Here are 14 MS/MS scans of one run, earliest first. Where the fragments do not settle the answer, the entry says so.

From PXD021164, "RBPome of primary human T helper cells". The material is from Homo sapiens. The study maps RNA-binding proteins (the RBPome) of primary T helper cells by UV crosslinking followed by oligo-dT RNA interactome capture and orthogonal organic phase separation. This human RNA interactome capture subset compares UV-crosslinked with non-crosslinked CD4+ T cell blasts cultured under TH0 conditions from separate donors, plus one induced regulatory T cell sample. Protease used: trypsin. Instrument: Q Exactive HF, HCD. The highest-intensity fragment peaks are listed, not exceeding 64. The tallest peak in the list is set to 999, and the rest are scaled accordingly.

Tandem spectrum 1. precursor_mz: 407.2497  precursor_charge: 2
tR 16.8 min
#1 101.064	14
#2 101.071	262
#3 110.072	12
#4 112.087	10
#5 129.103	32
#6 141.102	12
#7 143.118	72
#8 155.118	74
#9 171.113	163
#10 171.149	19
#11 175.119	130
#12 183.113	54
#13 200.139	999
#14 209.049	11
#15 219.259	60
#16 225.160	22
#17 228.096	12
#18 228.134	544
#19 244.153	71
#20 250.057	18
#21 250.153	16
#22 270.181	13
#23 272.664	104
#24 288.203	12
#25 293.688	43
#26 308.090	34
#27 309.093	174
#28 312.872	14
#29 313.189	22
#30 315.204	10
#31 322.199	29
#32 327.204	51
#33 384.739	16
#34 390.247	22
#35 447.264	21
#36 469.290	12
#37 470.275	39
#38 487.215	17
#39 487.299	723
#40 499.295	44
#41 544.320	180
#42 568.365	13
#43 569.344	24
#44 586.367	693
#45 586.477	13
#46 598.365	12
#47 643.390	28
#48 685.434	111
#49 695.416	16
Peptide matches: {"(+57.02)-AVVPSKR": "40%", "something unlisted": "60%"}
Annotated peaks: y1 = 175.12; y3 = 390.25; y4 = 487.30; y4²⁺ = 244.15; y5 = 586.37; y5²⁺ = 293.69; y6 = 685.43; b2 = 228.13; b3 = 327.20; y4-H2O = 469.29; y4-NH3 = 470.28; y5-NH3 = 569.34; a1 = 101.07; a2 = 200.14; int. PSK = 313.19; imm. R-NH3 = 112.09

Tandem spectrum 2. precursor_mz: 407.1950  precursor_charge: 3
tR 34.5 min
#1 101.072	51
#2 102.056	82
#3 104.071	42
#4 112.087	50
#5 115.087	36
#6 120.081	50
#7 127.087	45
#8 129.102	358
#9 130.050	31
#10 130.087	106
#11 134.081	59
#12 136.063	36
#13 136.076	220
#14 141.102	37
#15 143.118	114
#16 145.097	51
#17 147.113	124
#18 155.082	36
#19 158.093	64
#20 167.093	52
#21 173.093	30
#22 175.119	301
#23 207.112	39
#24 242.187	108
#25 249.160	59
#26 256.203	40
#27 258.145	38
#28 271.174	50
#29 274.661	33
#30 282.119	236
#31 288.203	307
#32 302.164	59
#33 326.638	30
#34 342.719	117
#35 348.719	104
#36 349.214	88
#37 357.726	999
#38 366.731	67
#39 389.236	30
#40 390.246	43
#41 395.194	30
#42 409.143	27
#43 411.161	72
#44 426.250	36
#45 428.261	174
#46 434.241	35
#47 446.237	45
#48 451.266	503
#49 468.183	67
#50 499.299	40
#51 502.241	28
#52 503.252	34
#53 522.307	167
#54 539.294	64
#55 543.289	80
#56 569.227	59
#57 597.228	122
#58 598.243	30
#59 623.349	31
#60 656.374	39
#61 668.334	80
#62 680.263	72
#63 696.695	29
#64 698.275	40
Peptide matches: {"SH(+57.02)EGETAYIR": "40%", "(+57.02)-SHEGETAYIR": "30%", "something unlisted": "30%"}
Same sequence; the site is what is uncertain.
Annotated peaks for the leading candidate: y1 = 175.12; y2 = 288.20; y3 = 451.27; y4 = 522.31; y5 = 623.35; b2 = 282.12; b3 = 411.16; b4 = 468.18; b5 = 597.23; b6 = 698.28; y1-NH3 = 158.09; y2-NH3 = 271.17; y3-NH3 = 434.24; b6-H2O = 680.26; a5 = 569.23; imm. E = 102.06; imm. R-NH3 = 112.09; imm. Y = 136.08

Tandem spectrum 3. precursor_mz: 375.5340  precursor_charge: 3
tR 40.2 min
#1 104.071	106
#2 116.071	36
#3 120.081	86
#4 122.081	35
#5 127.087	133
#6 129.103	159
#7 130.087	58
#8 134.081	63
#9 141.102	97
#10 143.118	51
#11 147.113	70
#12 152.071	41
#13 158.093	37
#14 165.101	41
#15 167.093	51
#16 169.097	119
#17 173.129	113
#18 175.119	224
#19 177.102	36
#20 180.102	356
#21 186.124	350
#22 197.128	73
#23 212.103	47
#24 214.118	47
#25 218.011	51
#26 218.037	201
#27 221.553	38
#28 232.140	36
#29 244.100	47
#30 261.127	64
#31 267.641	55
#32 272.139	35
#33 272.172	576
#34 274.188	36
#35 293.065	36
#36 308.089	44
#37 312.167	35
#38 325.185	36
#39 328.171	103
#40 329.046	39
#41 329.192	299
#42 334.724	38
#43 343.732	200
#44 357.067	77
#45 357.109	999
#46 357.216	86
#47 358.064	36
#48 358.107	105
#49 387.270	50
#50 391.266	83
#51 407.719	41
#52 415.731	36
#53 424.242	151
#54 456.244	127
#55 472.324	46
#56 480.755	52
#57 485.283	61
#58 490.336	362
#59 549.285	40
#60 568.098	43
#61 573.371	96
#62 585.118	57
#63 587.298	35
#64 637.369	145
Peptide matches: {"NVPNLH(+57.02)VM(+15.99)K": "40%", "something unlisted": "60%"}
Annotated peaks: y1 = 147.11; y4 = 587.30; y6²⁺ = 407.72; y7²⁺ = 456.24; b2 = 214.12; y1-H2O = 129.10; y1-NH3 = 130.09; y7-CH4SO²⁺ = 424.24; a2 = 186.12

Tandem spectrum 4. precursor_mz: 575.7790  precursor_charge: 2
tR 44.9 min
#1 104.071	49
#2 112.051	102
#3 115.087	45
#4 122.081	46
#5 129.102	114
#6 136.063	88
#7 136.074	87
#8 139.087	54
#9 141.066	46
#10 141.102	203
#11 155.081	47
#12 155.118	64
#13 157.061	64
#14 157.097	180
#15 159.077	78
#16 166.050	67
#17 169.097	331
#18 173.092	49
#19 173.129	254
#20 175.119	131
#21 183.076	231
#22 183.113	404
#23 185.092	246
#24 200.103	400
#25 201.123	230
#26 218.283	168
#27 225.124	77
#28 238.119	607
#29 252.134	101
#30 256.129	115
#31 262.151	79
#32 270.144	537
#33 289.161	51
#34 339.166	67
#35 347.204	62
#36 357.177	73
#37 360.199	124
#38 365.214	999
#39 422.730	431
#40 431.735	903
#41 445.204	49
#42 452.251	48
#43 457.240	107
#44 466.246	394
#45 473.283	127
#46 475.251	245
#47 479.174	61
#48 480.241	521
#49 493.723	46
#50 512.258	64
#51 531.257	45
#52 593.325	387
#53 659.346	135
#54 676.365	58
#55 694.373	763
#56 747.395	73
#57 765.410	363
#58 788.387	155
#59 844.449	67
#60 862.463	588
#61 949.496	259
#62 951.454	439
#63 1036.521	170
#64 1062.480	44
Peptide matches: {"AQYEE(+57.02)IANR": "40%", "something unlisted": "60%"}
Annotated peaks: y1 = 175.12; y2 = 289.16; y3 = 360.20; y4 = 473.28; y5 = 659.35; y6 = 788.39; y7 = 951.45; b2 = 200.10; y8-NH3 = 1062.48; y8-H2O²⁺ = 531.26; b2-NH3 = 183.08; imm. Y = 136.07

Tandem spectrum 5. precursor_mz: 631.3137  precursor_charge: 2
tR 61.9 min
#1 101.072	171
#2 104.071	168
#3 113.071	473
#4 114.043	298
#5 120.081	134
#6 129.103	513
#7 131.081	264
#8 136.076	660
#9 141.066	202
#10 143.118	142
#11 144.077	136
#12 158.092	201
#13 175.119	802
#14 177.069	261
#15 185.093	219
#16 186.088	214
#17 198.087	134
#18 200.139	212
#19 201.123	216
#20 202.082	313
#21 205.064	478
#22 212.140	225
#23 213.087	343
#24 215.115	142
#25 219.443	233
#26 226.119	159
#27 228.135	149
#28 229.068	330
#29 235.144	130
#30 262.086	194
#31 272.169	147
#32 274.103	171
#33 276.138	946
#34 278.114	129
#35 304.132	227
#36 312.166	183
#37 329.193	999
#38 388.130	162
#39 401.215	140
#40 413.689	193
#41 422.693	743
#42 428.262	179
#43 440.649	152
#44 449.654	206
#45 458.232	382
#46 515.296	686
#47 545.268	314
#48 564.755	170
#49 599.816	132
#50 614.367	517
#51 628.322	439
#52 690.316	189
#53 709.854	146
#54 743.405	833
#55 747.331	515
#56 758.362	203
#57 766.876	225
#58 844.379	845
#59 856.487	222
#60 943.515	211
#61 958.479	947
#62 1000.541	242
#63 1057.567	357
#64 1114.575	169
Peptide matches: unidentified

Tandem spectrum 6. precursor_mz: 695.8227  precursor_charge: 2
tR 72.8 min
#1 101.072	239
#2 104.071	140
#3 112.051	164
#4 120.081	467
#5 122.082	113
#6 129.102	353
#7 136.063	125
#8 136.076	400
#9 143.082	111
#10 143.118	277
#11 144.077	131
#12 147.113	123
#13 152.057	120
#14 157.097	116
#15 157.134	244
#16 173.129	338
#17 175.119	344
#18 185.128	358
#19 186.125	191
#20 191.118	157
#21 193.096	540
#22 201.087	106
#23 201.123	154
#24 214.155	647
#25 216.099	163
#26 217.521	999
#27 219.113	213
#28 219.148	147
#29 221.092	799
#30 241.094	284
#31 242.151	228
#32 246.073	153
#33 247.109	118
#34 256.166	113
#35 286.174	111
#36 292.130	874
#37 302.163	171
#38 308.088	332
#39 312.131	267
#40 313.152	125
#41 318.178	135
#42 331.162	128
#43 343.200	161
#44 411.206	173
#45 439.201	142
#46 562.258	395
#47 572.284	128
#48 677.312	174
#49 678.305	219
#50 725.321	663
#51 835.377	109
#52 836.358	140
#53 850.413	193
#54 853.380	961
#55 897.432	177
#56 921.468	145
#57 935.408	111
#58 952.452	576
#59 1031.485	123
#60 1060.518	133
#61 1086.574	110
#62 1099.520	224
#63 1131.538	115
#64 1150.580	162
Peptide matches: {"GYAFVQYSNE(+57.02)R": "70%", "something unlisted": "30%"}
Annotated peaks: y1 = 175.12; y4 = 562.26; y5 = 725.32; y6 = 853.38; y7 = 952.45; y8 = 1099.52; b2 = 221.09; b3 = 292.13; b4 = 439.20; y6-H2O = 835.38; y6-NH3 = 836.36; a2 = 193.10; a4 = 411.21; int. AF-CO = 191.12; int. AF = 219.11; imm. Q = 101.07; imm. F = 120.08; imm. Y = 136.08

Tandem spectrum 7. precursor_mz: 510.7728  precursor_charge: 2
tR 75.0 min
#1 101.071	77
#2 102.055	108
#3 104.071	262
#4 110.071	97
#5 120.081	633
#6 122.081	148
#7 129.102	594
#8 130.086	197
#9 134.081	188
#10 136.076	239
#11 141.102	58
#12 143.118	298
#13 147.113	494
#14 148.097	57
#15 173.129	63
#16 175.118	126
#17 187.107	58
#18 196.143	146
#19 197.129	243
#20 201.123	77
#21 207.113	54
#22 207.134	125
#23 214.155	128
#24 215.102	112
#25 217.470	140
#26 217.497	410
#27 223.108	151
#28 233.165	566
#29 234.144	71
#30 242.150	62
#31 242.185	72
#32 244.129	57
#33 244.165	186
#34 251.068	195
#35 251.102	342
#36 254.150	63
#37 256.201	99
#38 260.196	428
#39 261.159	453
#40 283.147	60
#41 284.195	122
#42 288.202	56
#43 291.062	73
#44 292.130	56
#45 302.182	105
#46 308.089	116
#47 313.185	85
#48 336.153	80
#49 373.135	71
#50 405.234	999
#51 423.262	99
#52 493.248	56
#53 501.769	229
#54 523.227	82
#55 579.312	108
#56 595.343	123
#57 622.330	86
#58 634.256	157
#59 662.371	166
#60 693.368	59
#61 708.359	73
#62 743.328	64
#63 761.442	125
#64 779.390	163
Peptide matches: {"QLAED(+57.02)FLK": "70%", "something unlisted": "30%"}
Annotated peaks: y1 = 147.11; y2 = 260.20; y4 = 579.31; y5 = 708.36; y6 = 779.39; b2 = 242.15; b3 = 313.19; y1-H2O = 129.10; y1-NH3 = 130.09; y2-H2O = 242.19; b6-H2O = 743.33; a1 = 101.07; a2 = 214.16; parent-H2O²⁺ = 501.77; int. AED(+57.02) = 373.14; imm. E = 102.06; imm. F = 120.08

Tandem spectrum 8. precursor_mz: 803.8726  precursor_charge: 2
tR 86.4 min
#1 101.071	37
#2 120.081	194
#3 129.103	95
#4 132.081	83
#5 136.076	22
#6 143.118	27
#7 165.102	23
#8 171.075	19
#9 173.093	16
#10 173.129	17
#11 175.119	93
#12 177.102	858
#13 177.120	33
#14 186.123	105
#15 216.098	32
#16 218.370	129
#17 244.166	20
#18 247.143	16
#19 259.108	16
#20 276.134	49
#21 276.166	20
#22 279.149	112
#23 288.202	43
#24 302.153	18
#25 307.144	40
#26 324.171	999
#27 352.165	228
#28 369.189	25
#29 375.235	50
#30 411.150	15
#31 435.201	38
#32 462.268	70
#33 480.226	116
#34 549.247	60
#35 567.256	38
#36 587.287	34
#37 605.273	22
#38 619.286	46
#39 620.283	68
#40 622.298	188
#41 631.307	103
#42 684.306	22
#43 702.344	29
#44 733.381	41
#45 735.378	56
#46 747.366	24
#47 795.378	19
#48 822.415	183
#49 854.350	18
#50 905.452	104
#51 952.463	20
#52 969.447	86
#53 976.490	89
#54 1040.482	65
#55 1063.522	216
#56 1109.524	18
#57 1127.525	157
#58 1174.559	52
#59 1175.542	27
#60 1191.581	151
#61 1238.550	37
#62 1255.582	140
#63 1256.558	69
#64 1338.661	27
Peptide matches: {"(+57.02)-FFQSAM(+15.99)SIC(+57.02)SSLR": "65%", "something unlisted": "35%"}
Annotated peaks: y1 = 175.12; y2 = 288.20; y3 = 375.24; y4 = 462.27; y5 = 622.30; y6 = 735.38; y7 = 822.42; y8 = 969.45; y9 = 1040.48; y10 = 1127.53; y11 = 1255.58; b2 = 352.17; b3 = 480.23; b4 = 567.26; y5-NH3 = 605.27; y8-CH4SO = 905.45; y9-CH4SO = 976.49; y10-CH4SO = 1063.52; y11-CH4SO = 1191.58; y11-NH3 = 1238.55; y11-H2O²⁺ = 619.29; b4-H2O = 549.25; b5-H2O = 620.28; b7-H2O = 854.35; a1 = 177.10; a2 = 324.17; int. QS = 216.10; int. FQ = 276.13; imm. Q = 101.07; imm. F = 120.08

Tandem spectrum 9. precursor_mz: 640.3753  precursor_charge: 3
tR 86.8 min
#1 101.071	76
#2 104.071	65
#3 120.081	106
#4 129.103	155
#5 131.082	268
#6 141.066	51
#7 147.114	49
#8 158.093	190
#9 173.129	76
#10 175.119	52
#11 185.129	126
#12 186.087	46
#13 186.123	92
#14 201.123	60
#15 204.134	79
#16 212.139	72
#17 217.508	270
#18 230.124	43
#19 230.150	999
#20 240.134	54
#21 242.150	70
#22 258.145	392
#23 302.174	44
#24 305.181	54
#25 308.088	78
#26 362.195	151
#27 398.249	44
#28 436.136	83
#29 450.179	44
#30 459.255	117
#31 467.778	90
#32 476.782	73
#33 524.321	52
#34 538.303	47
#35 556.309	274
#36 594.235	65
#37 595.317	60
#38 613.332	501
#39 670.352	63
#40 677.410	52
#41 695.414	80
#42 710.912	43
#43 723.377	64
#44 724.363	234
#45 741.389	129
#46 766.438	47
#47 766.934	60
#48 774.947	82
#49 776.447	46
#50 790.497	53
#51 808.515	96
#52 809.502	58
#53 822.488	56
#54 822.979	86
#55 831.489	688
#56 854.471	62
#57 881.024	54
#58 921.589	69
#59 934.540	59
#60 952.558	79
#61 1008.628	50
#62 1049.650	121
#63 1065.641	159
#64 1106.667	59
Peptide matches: {"(+57.02)-TVLQRPLSLIQGPPGTGK": "75%", "something unlisted": "25%"}
Annotated peaks: y1 = 147.11; y2 = 204.13; y3 = 305.18; y5 = 459.26; y6 = 556.31; y7 = 613.33; y8 = 741.39; y9 = 854.47; y14²⁺ = 710.91; y15²⁺ = 774.95; y16²⁺ = 831.49; y17²⁺ = 881.02; b2 = 258.15; b8 = 952.56; b8²⁺ = 476.78; b9 = 1065.64; y1-H2O = 129.10; y2-H2O = 186.12; y6-H2O = 538.30; y7-H2O = 595.32; y8-H2O = 723.38; y8-NH3 = 724.36; y8-H2O²⁺ = 362.20; y15-NH3²⁺ = 766.44; y16-H2O²⁺ = 822.49; y16-NH3²⁺ = 822.98; b2-H2O = 240.13; b8-H2O = 934.54; b8-H2O²⁺ = 467.78; b9-H2O²⁺ = 524.32; a1 = 131.08; a2 = 230.15; int. QG-CO = 158.09; int. LS-CO = 173.13; int. QG = 186.09; int. LS = 201.12; int. LQ = 242.15; int. LQR = 398.25; imm. Q = 101.07; y15-NH3²⁺ 13C = 766.93

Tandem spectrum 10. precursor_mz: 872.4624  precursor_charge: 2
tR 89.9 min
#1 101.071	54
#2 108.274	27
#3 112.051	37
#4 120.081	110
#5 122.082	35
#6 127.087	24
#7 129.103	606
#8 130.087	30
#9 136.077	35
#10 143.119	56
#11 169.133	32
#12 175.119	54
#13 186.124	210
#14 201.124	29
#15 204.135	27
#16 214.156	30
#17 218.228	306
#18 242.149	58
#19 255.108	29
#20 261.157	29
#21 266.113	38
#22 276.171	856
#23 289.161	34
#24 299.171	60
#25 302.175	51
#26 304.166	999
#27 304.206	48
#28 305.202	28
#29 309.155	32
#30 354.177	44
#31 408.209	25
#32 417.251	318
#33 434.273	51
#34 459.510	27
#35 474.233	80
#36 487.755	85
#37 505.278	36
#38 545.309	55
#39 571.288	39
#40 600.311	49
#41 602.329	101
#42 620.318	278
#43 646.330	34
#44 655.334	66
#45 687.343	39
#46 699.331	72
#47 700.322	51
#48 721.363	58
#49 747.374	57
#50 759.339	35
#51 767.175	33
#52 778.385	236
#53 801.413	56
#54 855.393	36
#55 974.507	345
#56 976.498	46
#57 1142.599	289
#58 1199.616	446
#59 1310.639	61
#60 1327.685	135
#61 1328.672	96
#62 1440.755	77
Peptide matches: {"(+57.02)-VFLQGPAPVGTPSFNR": "70%", "something unlisted": "30%"}
Annotated peaks: y1 = 175.12; y2 = 289.16; y5 = 620.32; y6 = 721.36; y7 = 778.39; y9 = 974.51; y9²⁺ = 487.76; y11 = 1142.60; y12 = 1199.62; y12²⁺ = 600.31; y13 = 1327.69; y14 = 1440.76; b2 = 304.17; b3 = 417.25; b4 = 545.31; b5 = 602.33; y13-NH3 = 1310.64; y13-H2O²⁺ = 655.33; a1 = 129.10; a2 = 276.17; int. LQ-CO = 214.16; int. LQ = 242.15; int. LQG = 299.17; int. QGPA = 354.18; imm. Q = 101.07; imm. F = 120.08

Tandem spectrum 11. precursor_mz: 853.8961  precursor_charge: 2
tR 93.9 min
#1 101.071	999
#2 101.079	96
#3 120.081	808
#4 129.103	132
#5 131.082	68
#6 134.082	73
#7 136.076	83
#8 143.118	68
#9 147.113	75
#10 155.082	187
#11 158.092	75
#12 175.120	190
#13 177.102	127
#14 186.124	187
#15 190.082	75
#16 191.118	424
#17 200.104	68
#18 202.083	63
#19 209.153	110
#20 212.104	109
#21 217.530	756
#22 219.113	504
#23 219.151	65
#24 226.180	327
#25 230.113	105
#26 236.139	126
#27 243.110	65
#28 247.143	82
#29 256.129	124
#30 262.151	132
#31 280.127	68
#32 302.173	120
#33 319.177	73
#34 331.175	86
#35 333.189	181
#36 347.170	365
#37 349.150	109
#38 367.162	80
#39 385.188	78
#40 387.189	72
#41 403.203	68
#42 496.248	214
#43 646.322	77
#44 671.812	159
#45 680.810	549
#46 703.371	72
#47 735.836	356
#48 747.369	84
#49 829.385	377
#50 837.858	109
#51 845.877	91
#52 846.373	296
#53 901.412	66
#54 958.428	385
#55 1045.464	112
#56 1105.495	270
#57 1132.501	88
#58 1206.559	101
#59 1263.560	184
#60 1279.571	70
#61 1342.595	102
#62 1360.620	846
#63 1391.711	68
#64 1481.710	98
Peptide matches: {"FAQPGTFEFE(+57.02)YASR": "75%", "something unlisted": "25%"}
Annotated peaks: y1 = 175.12; y2 = 262.15; y3 = 333.19; y4 = 496.25; y6 = 829.39; y7 = 958.43; y8 = 1105.50; y9 = 1206.56; y10 = 1263.56; y11 = 1360.62; y11²⁺ = 680.81; b2 = 219.11; b3 = 347.17; y1-NH3 = 158.09; y11-H2O = 1342.60; y11-H2O²⁺ = 671.81; y12-H2O²⁺ = 735.84; a2 = 191.12; a3 = 319.18; int. PG = 155.08; int. AQ = 200.10; int. PGT = 256.13; imm. Q = 101.07; imm. F = 120.08; imm. Y = 136.08

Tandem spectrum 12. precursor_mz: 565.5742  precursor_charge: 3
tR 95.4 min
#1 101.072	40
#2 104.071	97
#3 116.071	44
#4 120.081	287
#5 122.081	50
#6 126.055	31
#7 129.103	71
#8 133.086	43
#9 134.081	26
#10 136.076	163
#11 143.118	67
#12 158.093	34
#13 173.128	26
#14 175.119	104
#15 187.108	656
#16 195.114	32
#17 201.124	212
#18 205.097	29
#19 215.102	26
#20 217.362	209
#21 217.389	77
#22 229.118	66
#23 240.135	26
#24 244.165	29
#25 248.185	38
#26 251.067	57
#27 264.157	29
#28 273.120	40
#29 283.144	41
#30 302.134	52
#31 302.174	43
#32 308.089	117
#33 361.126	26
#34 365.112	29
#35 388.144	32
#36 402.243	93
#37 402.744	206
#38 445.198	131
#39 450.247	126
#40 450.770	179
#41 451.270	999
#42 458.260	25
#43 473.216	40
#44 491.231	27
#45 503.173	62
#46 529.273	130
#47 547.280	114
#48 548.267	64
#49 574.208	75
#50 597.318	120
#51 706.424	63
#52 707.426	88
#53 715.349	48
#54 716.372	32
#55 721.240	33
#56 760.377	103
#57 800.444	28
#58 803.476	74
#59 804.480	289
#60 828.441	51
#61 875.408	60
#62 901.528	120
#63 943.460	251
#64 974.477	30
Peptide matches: {"(+57.02)-SQDDAM(+15.99)VDYFFQR": "70%", "something unlisted": "30%"}
Annotated peaks: y1 = 175.12; y3 = 450.25; y4 = 597.32; y5 = 760.38; y6 = 875.41; y7 = 974.48; b2 = 273.12; b3 = 388.14; b4 = 503.17; b5 = 574.21; b6 = 721.24; y1-NH3 = 158.09; imm. Q = 101.07; imm. F = 120.08; imm. Y = 136.08

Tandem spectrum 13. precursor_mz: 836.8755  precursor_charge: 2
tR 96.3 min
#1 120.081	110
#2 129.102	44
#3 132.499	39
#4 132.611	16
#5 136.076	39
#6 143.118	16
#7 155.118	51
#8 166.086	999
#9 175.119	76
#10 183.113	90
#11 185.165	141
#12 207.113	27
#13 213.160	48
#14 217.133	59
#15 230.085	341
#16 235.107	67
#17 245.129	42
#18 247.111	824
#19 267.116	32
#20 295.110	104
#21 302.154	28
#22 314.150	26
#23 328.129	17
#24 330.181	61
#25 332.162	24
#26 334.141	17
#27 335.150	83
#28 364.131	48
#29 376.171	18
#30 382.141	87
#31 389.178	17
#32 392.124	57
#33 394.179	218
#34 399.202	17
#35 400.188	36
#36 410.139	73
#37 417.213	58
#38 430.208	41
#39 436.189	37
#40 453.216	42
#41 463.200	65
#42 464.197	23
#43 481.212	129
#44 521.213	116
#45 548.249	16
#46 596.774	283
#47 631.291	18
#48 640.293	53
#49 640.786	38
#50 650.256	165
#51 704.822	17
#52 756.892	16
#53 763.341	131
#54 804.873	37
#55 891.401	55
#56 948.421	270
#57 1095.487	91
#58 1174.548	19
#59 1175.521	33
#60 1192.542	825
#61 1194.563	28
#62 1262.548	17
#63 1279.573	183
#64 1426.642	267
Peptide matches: {"VM(+15.99)FSPFGQIEE(+57.02)C(+57.02)R": "65%", "VM(+15.99)FSPFGQIE(+57.02)EC(+57.02)R": "10%", "something unlisted": "25%"}
Same sequence; the site is what is uncertain.
Annotated peaks for the leading candidate: y1 = 175.12; y2 = 335.15; y3 = 521.21; y4 = 650.26; y5 = 763.34; y6 = 891.40; y7 = 948.42; y8 = 1095.49; y8²⁺ = 548.25; y9 = 1192.54; y9²⁺ = 596.77; y10 = 1279.57; y10²⁺ = 640.29; y11 = 1426.64; b2 = 247.11; b3 = 394.18; b4 = 481.21; y9-NH3 = 1175.52; y10-NH3 = 1262.55; y10-H2O²⁺ = 631.29; y11-H2O²⁺ = 704.82; b2-CH4SO = 183.11; b3-CH4SO = 330.18; b3-H2O = 376.17; b4-CH4SO = 417.21; b4-H2O = 463.20; a4 = 453.22; parent-CH4SO²⁺ = 804.87; int. FS-CO = 207.11; int. PF-CO = 217.13; int. FS = 235.11; int. PF = 245.13; int. M(+15.99)F-CO = 267.12; int. M(+15.99)F = 295.11; int. FSP-H2O = 314.15; int. FSP = 332.16; int. M(+15.99)FS-H2O = 364.13; int. M(+15.99)FS = 382.14; int. PFGQ = 430.21; imm. F = 120.08

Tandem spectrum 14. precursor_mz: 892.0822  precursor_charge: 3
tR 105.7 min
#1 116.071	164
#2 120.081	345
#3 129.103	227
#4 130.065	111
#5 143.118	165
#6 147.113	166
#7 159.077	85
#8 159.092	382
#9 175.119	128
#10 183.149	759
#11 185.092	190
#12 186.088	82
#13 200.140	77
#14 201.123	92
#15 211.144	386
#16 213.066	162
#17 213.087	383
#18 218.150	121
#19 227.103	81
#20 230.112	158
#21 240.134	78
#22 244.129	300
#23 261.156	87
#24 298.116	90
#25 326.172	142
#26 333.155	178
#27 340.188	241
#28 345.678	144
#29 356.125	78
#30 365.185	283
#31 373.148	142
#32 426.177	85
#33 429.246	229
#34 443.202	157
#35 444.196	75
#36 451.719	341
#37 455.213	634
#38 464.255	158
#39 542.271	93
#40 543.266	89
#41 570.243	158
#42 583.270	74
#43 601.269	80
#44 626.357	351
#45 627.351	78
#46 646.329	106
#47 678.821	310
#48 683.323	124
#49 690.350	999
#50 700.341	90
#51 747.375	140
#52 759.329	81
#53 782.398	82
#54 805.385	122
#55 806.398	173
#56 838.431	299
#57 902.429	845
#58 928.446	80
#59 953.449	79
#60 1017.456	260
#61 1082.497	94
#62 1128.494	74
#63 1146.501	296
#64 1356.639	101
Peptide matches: {"VW(+3.99)GNVGTVEWADPIEDPDPEVM(+15.99)AK": "35%", "something unlisted": "65%"}
Annotated peaks: y1 = 147.11; y2 = 218.15; y3 = 365.19; y4 = 464.26; y6 = 690.35; y6²⁺ = 345.68; y7 = 805.39; y8 = 902.43; y8²⁺ = 451.72; y9 = 1017.46; y10 = 1146.50; y12 = 1356.64; y12²⁺ = 678.82; y1-H2O = 129.10; y2-H2O = 200.14; y2-NH3 = 201.12; y8-CH4SO = 838.43; y10-CH4SO = 1082.50; y10-H2O = 1128.49; b4-H2O = 443.20; b5-H2O = 542.27; b7-H2O = 700.34; b9-H2O = 928.45; int. GT = 159.08; int. PI-CO = 183.15; int. DP-CO = 185.09; int. PI = 211.14; int. DP = 213.09; int. PE = 227.10; int. DPI = 326.17; int. PIE = 340.19; int. WAD = 373.15; int. DPIE = 455.21; imm. W = 159.09